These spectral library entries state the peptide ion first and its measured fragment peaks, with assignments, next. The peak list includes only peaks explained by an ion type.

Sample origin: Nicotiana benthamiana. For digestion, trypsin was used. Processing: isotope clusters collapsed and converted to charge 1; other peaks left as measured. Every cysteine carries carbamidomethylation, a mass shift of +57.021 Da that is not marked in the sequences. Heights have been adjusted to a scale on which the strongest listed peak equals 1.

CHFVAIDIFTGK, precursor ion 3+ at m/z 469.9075
843.38 | 0.18 b7
728.35 | 0.11 b6
680.36 | 0.77 y6
615.27 | 1.00 b5
565.33 | 0.33 y5
544.23 | 0.58 b4
516.24 | 0.23 a4
452.25 | 0.52 y4
445.17 | 0.51 b3
376.19 | 0.06 int DIF
305.18 | 0.49 y3
298.10 | 0.52 b2
204.13 | 0.34 y2
147.11 | 0.20 y1
130.09 | 0.08 y1-NH3
129.10 | 0.23 y1-H2O
120.08 | 0.54 Imm-F
110.07 | 0.11 Imm-H
Assignment confidence: very high